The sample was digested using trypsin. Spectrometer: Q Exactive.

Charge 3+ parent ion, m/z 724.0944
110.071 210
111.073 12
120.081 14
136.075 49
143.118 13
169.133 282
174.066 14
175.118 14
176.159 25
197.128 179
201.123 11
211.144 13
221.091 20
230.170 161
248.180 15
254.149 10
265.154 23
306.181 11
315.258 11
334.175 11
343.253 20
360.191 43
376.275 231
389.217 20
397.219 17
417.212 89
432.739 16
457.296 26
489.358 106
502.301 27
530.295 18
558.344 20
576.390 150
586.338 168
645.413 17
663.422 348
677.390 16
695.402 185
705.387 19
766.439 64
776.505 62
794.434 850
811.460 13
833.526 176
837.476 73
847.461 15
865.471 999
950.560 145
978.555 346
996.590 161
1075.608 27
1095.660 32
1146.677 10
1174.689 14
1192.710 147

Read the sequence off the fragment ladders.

Precursor: m/z 724.0944; charge: 3+; neutral mass: 2169.261 Da.

The y series is read from the C-terminus and starts from water plus a proton (19.018):
y1 376.275: +357.257 = K(+229.16)
y2 489.358: +113.083 = L/I
y3 576.390: +87.032 = S
y4 663.422: +87.032 = S
y5 776.505: +113.083 = L/I
y6 833.526: +57.021 = G
y7 996.590: +163.064 = Y
y8 1095.660: +99.070 = V
y9 1192.710: +97.050 = P
Step from the last y ion to MH+: 977.56 = a gap, not read here

The b ions, taken from the N-terminus, build up from a proton (1.007):
b1 343.253: +342.246 = L/I with the terminal +229.16
b2 457.296: +114.043 = N
b3 586.338: +129.042 = E
b5 794.434: +208.096 = a gap, perhaps A + H
b6 865.471: +71.037 = A
b7 978.555: +113.084 = L/I
b8 1075.608: +97.053 = P

Reading, N- to C-terminus: [+229.1629]-LNE[208.096 Da]ALPVYGLSSLK[+229.1629] (unresolved stretches are given as masses). Leu and Ile weigh the same, so both are written L.

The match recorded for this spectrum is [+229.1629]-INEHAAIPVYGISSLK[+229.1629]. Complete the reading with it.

The gap of 208.096 is HA, calculated 208.096.
Total: 2169.256 Da calculated, 2169.261 Da from the precursor.

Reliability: very high
Peak annotations: b6 (865.471) | b5 (794.434) | y4 (663.422) | b7 (978.555) | PV-CO internal (169.133) | y1 (376.275) | imm(H) (110.071) | PV internal (197.128) | y6 (833.526) | b3 (586.338) | y7 (996.590) | cleaved tag (230.170) | y3 (576.390) | y9 (1192.710) | a7 (950.560) | y2 (489.358) | PVYG internal (417.212) | a6 (837.476) | a5 (766.439) | y5 (776.505) | imm(Y) (136.075) | PVY internal (360.191) | y8 (1095.660) | b8 (1075.608) | b2 (457.296) | b1 (343.253) | YG internal (221.091) | a3 (558.344) | b4-H2O (705.387) | PVYGI internal (530.295) | y4-H2O (645.413) | b6-H2O (847.461) | IP internal (211.144) | imm(H) iso1 (111.073) | IS internal (201.123) | YGI internal (334.175) | a1 (315.258)